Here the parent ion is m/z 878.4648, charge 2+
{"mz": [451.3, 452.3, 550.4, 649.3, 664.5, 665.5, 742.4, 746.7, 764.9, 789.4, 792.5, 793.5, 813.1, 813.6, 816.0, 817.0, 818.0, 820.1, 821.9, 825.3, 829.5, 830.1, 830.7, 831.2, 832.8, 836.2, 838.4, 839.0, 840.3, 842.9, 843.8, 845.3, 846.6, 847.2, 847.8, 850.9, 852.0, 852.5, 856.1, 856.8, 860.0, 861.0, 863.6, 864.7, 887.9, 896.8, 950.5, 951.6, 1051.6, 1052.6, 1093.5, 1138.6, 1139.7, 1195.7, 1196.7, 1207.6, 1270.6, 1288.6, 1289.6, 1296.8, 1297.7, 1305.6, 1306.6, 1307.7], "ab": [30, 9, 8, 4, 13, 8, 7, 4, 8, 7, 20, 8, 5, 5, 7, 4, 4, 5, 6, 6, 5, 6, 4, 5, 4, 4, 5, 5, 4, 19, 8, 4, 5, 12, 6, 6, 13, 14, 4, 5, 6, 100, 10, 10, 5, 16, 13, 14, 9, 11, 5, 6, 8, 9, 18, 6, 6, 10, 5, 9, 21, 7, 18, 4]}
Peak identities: 451.3 = y1; 550.4 = y2; 664.5 = y3; 792.5 = y4; 863.6 = y5; 950.5 = y6; 1051.6 = y7; 1138.6 = y8; 1195.7 = y9; 1296.8 = y10; 821.9 = y13²⁺; 1305.6 = b13; 1288.6 = b13-NH3; 452.3 = y1 M+1; 793.5 = y4 M+1; 1289.6 = b13-NH3 M+1
Proposed peptides:
#1 LC[Carbamidomethyl]SVTGSTSAQNVK[TMTpro] | 0.99
Theoretical neutral mass: 1754.9157 Da
Share of listed intensity explained: 27%
Neutral mass: 1754.915 Da
Order not fixed by the main ion series: C2-V4

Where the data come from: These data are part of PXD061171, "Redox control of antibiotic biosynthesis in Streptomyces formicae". The sample was obtained from Streptomyces formicae. Sample details: material: whole-cell biomass; medium: SFM agar; time: 5 days growth. Enzyme: trypsin. Acquisition details: instrument Orbitrap Eclipse, fragmentation CID. Fragment m/z values are accurate only to about 0.5.